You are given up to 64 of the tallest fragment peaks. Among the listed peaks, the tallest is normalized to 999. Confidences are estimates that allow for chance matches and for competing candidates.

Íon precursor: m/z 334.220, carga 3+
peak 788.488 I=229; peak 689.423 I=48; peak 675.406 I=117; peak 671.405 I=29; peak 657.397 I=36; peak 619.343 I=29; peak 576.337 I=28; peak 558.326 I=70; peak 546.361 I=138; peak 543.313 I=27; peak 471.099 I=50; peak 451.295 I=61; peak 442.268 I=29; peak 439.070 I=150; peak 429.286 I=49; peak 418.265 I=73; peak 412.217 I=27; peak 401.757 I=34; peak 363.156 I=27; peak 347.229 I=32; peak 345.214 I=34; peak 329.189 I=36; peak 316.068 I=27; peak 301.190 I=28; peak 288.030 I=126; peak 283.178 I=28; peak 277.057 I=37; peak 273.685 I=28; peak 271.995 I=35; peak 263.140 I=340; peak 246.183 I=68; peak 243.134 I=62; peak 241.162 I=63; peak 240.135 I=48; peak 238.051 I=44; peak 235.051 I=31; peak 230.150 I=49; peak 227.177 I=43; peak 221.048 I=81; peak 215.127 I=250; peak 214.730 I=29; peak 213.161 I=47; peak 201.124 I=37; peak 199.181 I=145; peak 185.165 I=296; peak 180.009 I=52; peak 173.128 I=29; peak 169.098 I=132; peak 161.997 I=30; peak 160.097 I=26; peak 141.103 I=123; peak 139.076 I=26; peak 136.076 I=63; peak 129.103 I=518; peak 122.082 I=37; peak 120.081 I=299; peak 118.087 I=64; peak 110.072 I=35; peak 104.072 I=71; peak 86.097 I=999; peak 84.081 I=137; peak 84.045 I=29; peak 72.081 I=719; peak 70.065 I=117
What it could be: {"VILEKATKV": 0.99}
PTMs: none
Calculated monoisotopic mass: 999.6328 Da
Matched intensity: 52%
Backbone bonds with an ion: 8 of 8
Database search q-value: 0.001
Species: Homo sapiens
Measured neutral mass: 999.638 Da
Marked peaks: 72.081 is V immonium | 84.045 is E-H2O immonium | 84.081 is K-NH3 immonium | 86.097 is L/I immonium | 118.087 is y1 | 185.165 is a2 | 199.181 is int. IL-CO | 201.124 is y4-NH3^2+ | 213.161 is b2 | 227.177 is int. IL | 230.150 is int. TK | 243.134 is int. LE | 246.183 is y2 | 273.685 is y5^2+ | 283.178 is int. KAT-H2O | 301.190 is int. KAT | 347.229 is y3 | 418.265 is y4 | 429.286 is int. KATK | 442.268 is int. LEKA | 451.295 is y8^2+ | 546.361 is y5 | 657.397 is y6-H2O | 675.406 is y6 | 788.488 is y7

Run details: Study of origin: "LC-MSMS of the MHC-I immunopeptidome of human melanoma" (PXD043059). Source species: Homo sapiens. Sample details: extract: MHC class I immunoprecipitated peptides. Digestion protocol: none (no protease). Instrument of acquisition: orbitrap.